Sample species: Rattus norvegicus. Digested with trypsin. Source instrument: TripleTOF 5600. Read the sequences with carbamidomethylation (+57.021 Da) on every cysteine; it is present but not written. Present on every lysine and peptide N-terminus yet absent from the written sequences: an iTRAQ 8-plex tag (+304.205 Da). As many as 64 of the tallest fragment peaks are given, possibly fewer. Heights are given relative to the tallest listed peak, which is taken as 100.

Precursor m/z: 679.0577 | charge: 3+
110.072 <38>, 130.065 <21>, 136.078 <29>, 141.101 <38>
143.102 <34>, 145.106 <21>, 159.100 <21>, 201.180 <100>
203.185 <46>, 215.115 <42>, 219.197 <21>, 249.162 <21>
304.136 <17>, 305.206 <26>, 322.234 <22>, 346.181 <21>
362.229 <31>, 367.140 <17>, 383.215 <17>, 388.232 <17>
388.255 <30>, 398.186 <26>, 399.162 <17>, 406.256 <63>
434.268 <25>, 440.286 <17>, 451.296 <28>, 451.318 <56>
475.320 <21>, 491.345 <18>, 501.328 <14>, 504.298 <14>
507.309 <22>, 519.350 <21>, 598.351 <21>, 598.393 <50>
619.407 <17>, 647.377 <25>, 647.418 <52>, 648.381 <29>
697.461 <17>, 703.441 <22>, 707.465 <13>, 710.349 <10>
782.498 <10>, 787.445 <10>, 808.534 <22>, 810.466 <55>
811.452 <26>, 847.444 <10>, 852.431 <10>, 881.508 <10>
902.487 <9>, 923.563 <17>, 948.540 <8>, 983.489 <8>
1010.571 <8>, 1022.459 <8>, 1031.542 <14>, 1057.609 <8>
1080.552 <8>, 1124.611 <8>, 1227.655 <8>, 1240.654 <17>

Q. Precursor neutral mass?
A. M = (m/z − 1.00728) × 3 = 2034.151 Da.

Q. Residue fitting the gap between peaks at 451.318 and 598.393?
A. It works out to 147.075, which fits phenylalanine (F) (residue mass 147.068).

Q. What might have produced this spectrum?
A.
  TLQYLGSGDVVFK (0.99)

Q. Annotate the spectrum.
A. 136.078: imm Y | 406.256: b1+ | 451.318: y1+ | 491.345: a2+ | 501.328: b2-H2O+ | 519.350: b2+ | 598.393: y2+ | 619.407: a3+ | 697.461: y3+ | 810.466: b4+ | 923.563: b5+ | 1124.611: b8+

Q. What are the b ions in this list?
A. b1, b2, b4, b5 and b8.